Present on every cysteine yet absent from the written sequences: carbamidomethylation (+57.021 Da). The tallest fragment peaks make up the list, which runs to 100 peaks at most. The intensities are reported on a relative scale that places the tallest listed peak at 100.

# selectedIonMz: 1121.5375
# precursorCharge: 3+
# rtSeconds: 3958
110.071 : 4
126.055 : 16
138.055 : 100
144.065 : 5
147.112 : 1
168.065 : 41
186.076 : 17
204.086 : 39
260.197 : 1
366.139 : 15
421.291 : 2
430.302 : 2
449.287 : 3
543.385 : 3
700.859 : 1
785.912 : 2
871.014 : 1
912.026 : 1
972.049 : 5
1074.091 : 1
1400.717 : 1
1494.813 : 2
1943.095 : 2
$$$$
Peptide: unassigned
Precursor neutral mass: 3361.591 Da

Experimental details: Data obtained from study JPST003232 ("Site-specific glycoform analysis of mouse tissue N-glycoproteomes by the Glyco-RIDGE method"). This one is from Mus musculus. The sample: material: spleen. Digested with trypsin. The peptides were measured on LTQ Orbitrap Velos.